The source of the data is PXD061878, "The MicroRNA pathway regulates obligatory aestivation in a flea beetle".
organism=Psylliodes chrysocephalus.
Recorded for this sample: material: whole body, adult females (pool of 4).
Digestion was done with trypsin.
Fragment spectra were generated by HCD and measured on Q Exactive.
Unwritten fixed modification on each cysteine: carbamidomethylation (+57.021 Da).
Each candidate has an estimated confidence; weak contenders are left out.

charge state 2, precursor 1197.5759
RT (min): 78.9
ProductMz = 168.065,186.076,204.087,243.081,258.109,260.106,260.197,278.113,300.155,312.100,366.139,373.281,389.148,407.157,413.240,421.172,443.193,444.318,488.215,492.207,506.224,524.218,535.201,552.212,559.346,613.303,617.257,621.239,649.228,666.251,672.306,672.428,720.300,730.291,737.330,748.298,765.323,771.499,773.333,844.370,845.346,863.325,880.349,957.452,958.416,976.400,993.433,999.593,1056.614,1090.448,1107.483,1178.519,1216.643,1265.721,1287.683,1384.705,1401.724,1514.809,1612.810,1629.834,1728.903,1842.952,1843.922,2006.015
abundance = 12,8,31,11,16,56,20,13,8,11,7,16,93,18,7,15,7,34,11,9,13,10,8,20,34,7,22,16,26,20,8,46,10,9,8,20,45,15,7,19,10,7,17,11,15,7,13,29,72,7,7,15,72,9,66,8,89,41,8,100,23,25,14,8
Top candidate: MQEYNVDLNACGPMVLDALIK (confidence 99%)
Modified residues: only the fixed ones
Elemental formula: C103H168N26O33S3
Calculated monoisotopic mass: 2393.1429 Da
Mass error: -2.4 ppm
Matched intensity: 82%
Bond coverage: 17 of 20
Measured neutral mass: 2393.137 Da
Stretches of unproven order: M1-Q2, P13-M14, I20-K21
Fragment ions:
ion	m/z
b2-NH3	243.081
internal QE	258.109
b2	260.106
y2	260.197
internal YN	278.113
internal LDA	300.155
y3	373.281
b3	389.148
internal EYN	407.157
internal LDAL	413.240
internal QEY	421.172
y4	444.318
internal YNVD	492.207
internal EYNV	506.224
a4	524.218
b4	552.212
y5	559.346
b5-NH3	649.228
b5	666.251
y6	672.428
a6	737.330
b6-NH3	748.298
b6	765.323
y7	771.499
b7-NH3	863.325
b7	880.349
b8-NH3	976.400
b8	993.433
y9	999.593
y10	1056.614
b9-NH3	1090.448
b9	1107.483
b10	1178.519
y11	1216.643
y12	1287.683
y13-NH3	1384.705
y13	1401.724
y14	1514.809
y15-NH3	1612.810
y15	1629.834
y16	1728.903
y17	1842.952
y18	2006.015